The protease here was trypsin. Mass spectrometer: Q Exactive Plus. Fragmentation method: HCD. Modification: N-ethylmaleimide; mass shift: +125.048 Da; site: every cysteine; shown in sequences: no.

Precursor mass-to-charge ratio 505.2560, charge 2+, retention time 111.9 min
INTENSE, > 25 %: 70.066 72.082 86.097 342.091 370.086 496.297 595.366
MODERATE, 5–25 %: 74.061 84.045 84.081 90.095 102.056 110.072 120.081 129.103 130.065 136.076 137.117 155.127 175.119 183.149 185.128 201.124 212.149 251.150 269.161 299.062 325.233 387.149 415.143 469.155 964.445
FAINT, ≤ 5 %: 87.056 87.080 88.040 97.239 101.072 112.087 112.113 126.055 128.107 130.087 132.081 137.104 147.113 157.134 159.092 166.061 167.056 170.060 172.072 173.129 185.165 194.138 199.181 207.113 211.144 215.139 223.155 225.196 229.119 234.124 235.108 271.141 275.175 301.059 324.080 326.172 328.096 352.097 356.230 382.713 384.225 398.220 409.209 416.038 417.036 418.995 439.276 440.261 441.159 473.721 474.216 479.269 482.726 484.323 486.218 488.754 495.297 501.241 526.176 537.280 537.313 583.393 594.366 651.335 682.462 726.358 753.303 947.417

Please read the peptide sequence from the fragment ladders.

The uncharged mass of the precursor at m/z 505.2560 (2+) is 1008.497 Da.

y series (read from the C-terminus; start 19.018, water plus a proton):
y1 155.127: +136.109 = K(+8.01)
y2 212.149: +57.022 = G
y3 325.233: +113.084 = L/I
y4 439.276: +114.043 = N
y5 496.297: +57.021 = G
y6 595.366: +99.069 = V
Whole peptide (MH+) minus the last y ion: 414.14 = a gap that fits C(+125.05) + W (order open)

Together the steps give [gap 414.14]VGNLGK(+8.01), with each open stretch written as its mass. Mass does not tell L from I, so L stands for either.

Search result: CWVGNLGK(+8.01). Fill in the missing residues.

Gap 414.14 -> C(+125.05)W (414.136)
Its calculated mass is 1008.494 Da, and the precursor gives 1008.497.

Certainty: 99%
Annotation: 86.10 is imm(L/I), 496.30 is y5, 595.37 is y6, 72.08 is imm(V), 212.15 is y2, 415.14 is b2, 137.12 is y1-H2O, 387.15 is a2, 325.23 is y3, 155.13 is y1, 439.28 is y4, 87.06 is imm(N), 271.14 is int. VGN, 194.14 is y2-H2O, 159.09 is imm(W), 479.27 is y5-NH3, 384.23 is int. VGNL, 486.22 is a3, 382.71 is y7-NH3 2+